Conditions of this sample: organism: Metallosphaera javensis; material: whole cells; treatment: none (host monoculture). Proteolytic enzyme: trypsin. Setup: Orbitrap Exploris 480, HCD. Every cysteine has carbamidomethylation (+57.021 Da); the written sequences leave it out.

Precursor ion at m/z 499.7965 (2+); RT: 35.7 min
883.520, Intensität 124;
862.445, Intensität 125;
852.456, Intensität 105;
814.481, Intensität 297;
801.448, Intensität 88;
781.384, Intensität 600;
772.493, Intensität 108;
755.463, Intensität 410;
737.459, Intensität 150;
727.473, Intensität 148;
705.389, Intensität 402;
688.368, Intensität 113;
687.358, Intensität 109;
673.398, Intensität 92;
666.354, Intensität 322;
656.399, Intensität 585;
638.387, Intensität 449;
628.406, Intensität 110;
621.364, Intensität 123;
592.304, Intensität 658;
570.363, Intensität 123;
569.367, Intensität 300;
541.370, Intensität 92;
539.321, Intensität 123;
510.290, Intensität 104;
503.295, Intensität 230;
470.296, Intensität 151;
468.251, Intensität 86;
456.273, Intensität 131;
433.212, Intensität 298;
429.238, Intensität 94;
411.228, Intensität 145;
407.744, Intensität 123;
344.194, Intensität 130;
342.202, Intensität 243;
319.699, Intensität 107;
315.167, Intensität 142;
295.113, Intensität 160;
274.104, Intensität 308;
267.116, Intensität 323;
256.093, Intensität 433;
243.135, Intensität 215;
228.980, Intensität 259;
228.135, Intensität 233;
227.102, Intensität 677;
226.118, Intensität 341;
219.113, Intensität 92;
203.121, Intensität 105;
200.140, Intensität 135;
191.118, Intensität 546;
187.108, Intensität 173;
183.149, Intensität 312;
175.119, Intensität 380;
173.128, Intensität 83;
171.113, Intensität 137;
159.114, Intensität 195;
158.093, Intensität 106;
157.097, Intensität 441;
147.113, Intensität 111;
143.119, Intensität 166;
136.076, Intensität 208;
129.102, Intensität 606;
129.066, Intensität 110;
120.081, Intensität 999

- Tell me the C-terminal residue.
  P = proline.

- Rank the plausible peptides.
  KVLEVSVQP (prob. 99%)

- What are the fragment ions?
  226.118 (y2-H2O) | 227.102 (y2-NH3) | 319.699 (b6-H2O(2+)) | 470.296 (b4) | 541.370 (a5) | 569.367 (b5) | 638.387 (b6-H2O) | 656.399 (b6) | 727.473 (a7) | 737.459 (b7-H2O) | 755.463 (b7) | 883.520 (b8)

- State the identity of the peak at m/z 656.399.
  Assignment for m/z 656.399: b6, i.e. the first 6 residues (KVLEVS), charge 1+.